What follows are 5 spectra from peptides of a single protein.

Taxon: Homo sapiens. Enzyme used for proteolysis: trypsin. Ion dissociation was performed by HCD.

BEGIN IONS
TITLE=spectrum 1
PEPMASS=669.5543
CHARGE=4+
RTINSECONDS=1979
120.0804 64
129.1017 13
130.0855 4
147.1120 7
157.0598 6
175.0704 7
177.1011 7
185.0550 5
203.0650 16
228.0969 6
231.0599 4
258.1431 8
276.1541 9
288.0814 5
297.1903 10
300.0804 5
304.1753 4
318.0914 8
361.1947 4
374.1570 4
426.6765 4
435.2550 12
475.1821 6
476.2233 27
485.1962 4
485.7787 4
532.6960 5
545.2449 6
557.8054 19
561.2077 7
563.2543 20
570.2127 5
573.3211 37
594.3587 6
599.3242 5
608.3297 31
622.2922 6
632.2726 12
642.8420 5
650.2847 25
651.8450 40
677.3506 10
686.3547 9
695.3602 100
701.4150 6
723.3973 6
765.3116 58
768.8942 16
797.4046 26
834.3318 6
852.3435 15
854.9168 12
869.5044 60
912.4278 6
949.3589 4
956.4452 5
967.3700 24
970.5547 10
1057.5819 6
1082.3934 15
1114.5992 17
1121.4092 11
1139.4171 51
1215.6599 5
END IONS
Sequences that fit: {"RFGDSSDSDN[Deamidated]GFSSTGSTPAKPTVEK": 0.99}
Peak annotations:
120.08  F immonium
129.10  y(1)-H2O
130.09  y(1)-NH3
147.11  y(1)
157.06  int(SS-H2O)
175.07  int(SS)
185.06  int(DS-H2O)
203.07  int(DS)
231.06  int(DN[Deamidated])
258.14  y(2)-H2O
276.15  y(2)
288.08  int(DN[Deamidated]G)
297.19  int(PAK)
300.08  int(DSD-H2O)
304.18  b(2)
318.09  int(DSD)
361.19  b(3)
374.16  b(7)-H2O^2
426.68  b(8)^2
435.26  y(8)^2
475.18  b(9)-H2O^2
476.22  b(4)
485.78  y(9)^2
532.70  b(10)-H2O^2
545.24  b(5)-H2O
557.81  y(11)^2
561.21  b(11)-H2O^2
563.25  b(5)
570.21  b(11)^2
573.32  y(5)
594.36  int(PAKPTV)
599.32  y(12)-H2O^2
608.33  y(12)^2
622.29  a(6)
632.27  b(6)-H2O
642.84  y(13)-H2O^2
650.28  b(6)
651.85  y(13)^2
686.35  y(14)-H2O^2
695.36  y(14)^2
701.42  y(6)
765.31  b(7)
768.89  y(15)^2
797.40  y(16)^2
834.33  b(8)-H2O
852.34  b(8)
854.92  y(17)^2
869.50  y(8)
912.43  y(18)^2
949.36  b(9)-H2O
967.37  b(9)
970.55  y(9)
1057.58  y(10)
1082.39  b(10)
1114.60  y(11)
1121.41  b(11)-H2O
1139.42  b(11)
1215.66  y(12)

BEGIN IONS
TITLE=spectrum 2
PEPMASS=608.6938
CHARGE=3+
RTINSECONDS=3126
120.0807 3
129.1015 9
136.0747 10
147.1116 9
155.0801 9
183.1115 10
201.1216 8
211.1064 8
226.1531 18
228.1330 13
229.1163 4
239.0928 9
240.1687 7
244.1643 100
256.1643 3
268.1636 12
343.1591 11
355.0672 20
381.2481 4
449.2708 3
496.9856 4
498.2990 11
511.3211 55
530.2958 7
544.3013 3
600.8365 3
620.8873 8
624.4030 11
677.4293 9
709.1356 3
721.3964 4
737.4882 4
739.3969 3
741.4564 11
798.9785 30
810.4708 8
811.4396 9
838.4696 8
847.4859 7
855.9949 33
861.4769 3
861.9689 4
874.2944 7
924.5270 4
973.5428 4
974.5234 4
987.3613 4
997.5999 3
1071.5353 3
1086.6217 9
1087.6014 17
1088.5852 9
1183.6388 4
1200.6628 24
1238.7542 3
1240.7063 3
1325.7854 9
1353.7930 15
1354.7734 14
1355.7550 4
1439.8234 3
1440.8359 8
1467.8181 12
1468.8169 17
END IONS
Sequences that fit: {"INDQLARLYIIPGIPK": 0.99}
Peak annotations:
129.10  y(1)-H2O
136.07  Y immonium
147.11  y(1)
155.08  int(PG)
211.11  b(2)-NH3
226.15  y(2)-H2O
228.13  b(2)
244.16  y(2)
256.16  y(5)^2
268.16  int(IPG)
343.16  b(3)
381.25  int(IIPG)
511.32  y(5)
544.30  b(9)^2
600.84  b(10)^2
620.89  y(11)^2
624.40  y(6)
677.43  y(12)^2
737.49  y(7)
741.46  y(13)^2
798.98  y(14)^2
811.44  b(7)
847.49  y(15)-NH3^2
855.99  y(15)^2
924.53  b(8)
1183.64  b(10)-NH3
1200.66  b(10)
1439.82  a(13)
1467.82  b(13)
1468.82  b(13) M+1

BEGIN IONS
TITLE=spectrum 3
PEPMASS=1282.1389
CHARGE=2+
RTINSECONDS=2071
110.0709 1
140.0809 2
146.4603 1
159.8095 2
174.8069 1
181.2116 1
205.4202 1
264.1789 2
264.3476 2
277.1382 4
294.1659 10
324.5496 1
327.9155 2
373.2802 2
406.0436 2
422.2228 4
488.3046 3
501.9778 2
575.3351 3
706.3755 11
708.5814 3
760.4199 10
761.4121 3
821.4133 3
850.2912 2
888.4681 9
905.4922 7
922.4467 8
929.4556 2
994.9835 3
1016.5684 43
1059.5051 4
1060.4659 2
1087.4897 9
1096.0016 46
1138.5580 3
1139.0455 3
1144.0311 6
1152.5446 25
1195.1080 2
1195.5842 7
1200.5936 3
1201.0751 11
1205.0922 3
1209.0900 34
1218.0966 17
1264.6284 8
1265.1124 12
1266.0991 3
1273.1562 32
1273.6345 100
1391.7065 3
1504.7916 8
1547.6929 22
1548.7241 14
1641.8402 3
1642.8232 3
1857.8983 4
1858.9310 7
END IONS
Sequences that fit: {"HRQPLQQKPYNNHSEMSDLLK": 0.99}
Peak annotations:
110.07  H immonium
277.14  b(2)-NH3
294.17  b(2)
373.28  y(3)
422.22  b(3)
488.30  y(4)
575.34  y(5)
706.38  y(6)
760.42  b(6)
821.41  b(13)^2
888.47  b(7)
922.45  y(8)
929.46  b(15)^2
994.98  b(16)^2
1016.57  b(8)
1059.51  y(9)
1087.49  b(18)-NH3^2
1096.00  b(18)^2
1144.03  b(19)-NH3^2
1152.54  b(19)^2
1205.09  y(20)-NH3^2
1209.09  b(20)^2
1273.63  p-NH3^2
1504.79  b(12)
1547.69  y(13)
1641.84  b(13)
1857.90  b(15)

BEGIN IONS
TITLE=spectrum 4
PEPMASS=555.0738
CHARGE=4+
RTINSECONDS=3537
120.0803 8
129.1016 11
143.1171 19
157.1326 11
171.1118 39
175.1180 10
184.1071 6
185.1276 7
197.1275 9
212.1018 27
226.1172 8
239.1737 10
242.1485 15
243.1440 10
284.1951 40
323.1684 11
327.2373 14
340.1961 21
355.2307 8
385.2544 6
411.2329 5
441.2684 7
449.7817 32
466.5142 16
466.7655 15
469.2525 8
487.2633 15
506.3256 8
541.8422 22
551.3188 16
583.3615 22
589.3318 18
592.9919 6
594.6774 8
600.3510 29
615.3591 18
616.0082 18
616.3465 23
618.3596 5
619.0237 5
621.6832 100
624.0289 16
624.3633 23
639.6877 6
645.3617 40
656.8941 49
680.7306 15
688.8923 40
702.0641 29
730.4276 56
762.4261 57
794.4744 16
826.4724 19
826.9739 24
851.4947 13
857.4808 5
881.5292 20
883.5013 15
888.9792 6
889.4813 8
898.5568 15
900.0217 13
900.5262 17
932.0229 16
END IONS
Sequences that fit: {"LGLAPNKFFM[Oxidation]AIPFIRPLR": 0.99}
Peak annotations:
120.08  F immonium
143.12  a(2)
157.13  int(LA-CO)
171.11  b(2)
175.12  y(1)
184.11  int(PN-CO)
185.13  int(LA)
212.10  int(PN)
242.15  int(GLA)
243.14  int(NK)
284.20  b(3)
327.24  a(4)
340.20  int(PNK)
355.23  b(4)
385.25  y(3)
411.23  int(APNK)
441.27  y(7)-NH3^2
449.78  y(7)^2
487.26  int(PNKF)
506.33  y(8)^2
541.84  y(9)^2
551.32  y(13)^3
583.36  y(10)-CH4SO^2
589.33  y(14)^3
615.36  y(10)^2
621.68  y(15)^3
645.36  y(16)^3
656.89  y(11)-CH4SO^2
688.89  y(11)^2
702.06  y(18)^3
730.43  y(12)-CH4SO^2
762.43  y(12)^2
794.47  y(13)-CH4SO^2
826.47  y(13)^2
826.97  y(13)^2 M+1
851.49  y(14)-CH4SO^2
881.53  y(7)-NH3
883.50  y(14)^2
898.56  y(7)
900.02  y(15)-CH4SO^2
900.53  y(15)-CH4SO^2 M+1
932.02  y(15)^2

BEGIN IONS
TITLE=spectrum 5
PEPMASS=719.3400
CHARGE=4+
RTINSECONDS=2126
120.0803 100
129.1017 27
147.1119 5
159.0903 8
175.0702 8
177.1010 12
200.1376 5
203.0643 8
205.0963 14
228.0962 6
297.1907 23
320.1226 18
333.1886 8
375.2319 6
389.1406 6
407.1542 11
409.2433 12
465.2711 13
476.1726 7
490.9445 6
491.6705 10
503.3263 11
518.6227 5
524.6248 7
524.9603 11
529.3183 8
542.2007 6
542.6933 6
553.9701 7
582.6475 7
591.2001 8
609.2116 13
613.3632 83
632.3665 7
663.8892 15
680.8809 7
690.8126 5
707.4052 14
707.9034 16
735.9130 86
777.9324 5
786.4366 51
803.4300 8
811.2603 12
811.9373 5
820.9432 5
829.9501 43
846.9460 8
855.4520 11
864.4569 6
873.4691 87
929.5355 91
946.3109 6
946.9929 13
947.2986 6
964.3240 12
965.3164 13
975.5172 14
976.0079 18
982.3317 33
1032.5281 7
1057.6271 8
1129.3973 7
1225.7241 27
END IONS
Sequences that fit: {"FGDSSDSDNGFSSTGSTPAKPTVEKLSR": 0.99}
Peak annotations:
120.08  F immonium
175.07  int(SS)
177.10  a(2)
200.14  int(AK)
203.06  int(DS)
205.10  b(2)
297.19  int(PAK)
320.12  b(3)
375.23  y(3)
389.14  b(4)-H2O
407.15  b(4)
409.24  y(11)^3
465.27  y(8)^2
476.17  b(5)-H2O
490.94  y(14)^3
503.33  y(4)
524.62  y(15)^3
524.96  y(15)^3 M+1
529.32  y(9)^2
582.65  y(17)^3
591.20  b(6)-H2O
609.21  b(6)
613.36  y(11)^2
632.37  y(5)
663.89  y(12)^2
707.41  y(13)^2
707.90  y(13)^2 M+1
735.91  y(14)^2
777.93  y(15)-NH3^2
786.44  y(15)^2
811.26  b(8)
820.94  y(16)-H2O^2
829.95  y(16)^2
864.46  y(17)-H2O^2
873.47  y(17)^2
929.54  y(8)
946.99  y(18)^2
964.32  b(10)-H2O
965.32  b(10)-NH3
975.52  y(19)^2
982.33  b(10)
1032.53  y(20)^2
1057.63  y(9)
1129.40  b(11)
1225.72  y(11)

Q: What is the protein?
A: m7GpppN-mRNA hydrolase (DCP2, Q8IU60).

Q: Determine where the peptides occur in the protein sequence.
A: INDQLARLYIIPGIPK (167-182), LGLAPNKFFMAIPFIRPLR (218-236), RFGDSSDSDNGFSSTGSTPAKPTVEK (242-267), FGDSSDSDNGFSSTGSTPAKPTVEKLSR (243-270), HRQPLQQKPYNNHSEMSDLLK (292-312).

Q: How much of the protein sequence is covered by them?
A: 85 of 420 residues covered (20%).